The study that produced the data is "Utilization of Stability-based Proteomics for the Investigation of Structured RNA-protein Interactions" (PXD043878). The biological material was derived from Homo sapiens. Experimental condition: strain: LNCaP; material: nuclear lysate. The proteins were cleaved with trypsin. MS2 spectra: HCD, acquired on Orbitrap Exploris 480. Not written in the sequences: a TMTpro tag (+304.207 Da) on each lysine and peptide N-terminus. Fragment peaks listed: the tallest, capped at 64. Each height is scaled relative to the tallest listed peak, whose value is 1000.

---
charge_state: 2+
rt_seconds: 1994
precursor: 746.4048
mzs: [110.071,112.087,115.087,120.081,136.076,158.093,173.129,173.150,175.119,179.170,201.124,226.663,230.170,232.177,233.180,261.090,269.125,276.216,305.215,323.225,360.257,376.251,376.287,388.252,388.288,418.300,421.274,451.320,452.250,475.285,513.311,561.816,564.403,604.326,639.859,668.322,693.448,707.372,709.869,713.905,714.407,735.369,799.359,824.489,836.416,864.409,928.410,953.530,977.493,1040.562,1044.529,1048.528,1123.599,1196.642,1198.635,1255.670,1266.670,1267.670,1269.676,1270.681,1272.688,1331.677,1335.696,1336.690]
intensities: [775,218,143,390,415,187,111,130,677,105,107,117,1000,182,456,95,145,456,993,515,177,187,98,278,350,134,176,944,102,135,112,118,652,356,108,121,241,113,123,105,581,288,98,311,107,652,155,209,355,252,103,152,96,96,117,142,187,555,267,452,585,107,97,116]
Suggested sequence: M[Oxidation]SEMELK
Estimated probability: 99%
Matched intensity: 36%
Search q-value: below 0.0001
Precursor neutral mass: 1490.795 Da
Order not fixed by the main ion series: none
Annotation: intact tag (305.22); y1 (451.32); y2 (564.40); b5-CH4SO (864.41); parent-CH4SO 2+ (714.41); b3-CH4SO (604.33); b6-CH4SO (977.49); y4 (824.49); b4-CH4SO (735.37); y6 (1040.56); y3 (693.45); y5 (953.53); b5 (928.41); b2-CH4SO (475.29); b3 (668.32); b1 (452.25); b4 (799.36)